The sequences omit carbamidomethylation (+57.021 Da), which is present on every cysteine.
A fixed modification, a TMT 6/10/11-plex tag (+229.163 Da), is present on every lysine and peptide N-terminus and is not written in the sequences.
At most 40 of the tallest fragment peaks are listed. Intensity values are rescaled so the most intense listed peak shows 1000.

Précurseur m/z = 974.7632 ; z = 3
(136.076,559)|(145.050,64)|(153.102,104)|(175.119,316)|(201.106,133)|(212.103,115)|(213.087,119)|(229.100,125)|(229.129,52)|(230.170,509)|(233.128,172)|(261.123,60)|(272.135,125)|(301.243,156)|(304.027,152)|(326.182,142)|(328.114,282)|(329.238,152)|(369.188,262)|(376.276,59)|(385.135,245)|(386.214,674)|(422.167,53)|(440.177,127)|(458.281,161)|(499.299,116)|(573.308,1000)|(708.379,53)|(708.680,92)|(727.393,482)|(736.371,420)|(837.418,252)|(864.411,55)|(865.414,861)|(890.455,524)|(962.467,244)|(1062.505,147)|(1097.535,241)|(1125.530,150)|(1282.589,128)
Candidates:
  VEDYEPYPDDGMGYGDYPMLPNR: 99%
Calculated monoisotopic mass: 2921.2727 Da
Matched intensity: 91%
Cleavages seen: 14 of 22
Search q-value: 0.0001
Order not fixed by the main ion series: P8-M12, G13-Y14, G15-D16, P18-M19, P21-N22
Fragment annotation: 573.308 is b3 | 865.414 is b5 | 386.214 is y3 | 136.076 is Imm-Y | 890.455 is y7 | 230.170 is tag ion | 727.393 is y6 | 736.371 is b4 | 175.119 is y1 | 328.114 is internal PDD | 369.188 is y3-NH3 | 837.418 is a5 | 385.135 is internal PDDG | 962.467 is b6 | 1097.535 is a7 | 233.128 is internal PY-CO | 458.281 is b2 | 301.243 is a1 | 329.238 is b1 | 1125.530 is b7 | 1062.505 is y9 | 201.106 is internal PM-CO | 1282.589 is y11 | 272.135 is y2-NH3 | 229.100 is internal PM | 213.087 is internal PD | 499.299 is y4 | 212.103 is internal PN | 261.123 is internal PY | 708.379 is a4

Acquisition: The sample material stems from Mus musculus. Experimental condition: material: liver. The peptides come from proteins digested with trypsin. Spectrometer: Q Exactive HF.